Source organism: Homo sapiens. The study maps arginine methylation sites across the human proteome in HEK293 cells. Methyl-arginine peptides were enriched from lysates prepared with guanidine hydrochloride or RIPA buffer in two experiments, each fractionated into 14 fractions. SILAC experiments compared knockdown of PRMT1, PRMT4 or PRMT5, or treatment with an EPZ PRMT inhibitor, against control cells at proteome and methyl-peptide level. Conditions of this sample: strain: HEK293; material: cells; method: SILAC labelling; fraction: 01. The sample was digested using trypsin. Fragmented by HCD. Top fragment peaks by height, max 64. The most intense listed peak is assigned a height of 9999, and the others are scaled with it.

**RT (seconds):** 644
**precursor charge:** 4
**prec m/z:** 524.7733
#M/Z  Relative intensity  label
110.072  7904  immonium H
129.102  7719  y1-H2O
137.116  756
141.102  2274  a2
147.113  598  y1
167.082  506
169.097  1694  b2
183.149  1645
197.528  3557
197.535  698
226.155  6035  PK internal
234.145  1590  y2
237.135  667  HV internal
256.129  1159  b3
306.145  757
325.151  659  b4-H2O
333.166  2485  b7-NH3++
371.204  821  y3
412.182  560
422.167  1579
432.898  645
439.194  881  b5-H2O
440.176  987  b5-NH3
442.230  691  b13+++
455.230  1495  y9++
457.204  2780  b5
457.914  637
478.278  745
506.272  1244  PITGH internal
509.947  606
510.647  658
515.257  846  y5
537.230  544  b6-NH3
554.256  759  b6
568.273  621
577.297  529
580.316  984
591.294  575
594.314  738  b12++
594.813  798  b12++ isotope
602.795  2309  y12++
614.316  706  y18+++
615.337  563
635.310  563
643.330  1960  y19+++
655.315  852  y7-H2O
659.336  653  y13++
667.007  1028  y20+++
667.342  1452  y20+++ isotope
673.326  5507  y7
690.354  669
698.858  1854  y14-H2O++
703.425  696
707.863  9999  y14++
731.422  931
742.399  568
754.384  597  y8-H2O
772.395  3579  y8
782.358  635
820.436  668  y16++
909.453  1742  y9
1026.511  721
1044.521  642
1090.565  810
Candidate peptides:
1) PASSNPKPITGHHVSAGSHSK - 0.99
Formula: C89H142N30O29 | Calculated mass: 2095.0559 Da | Mass error: +3.9 ppm | Explained intensity: 77% | Bond coverage: 15 of 20 | Observed mass: 2095.064 Da | Order not fixed by the main ion series: S4-N5, T10-H12, S15-A16, G17-S18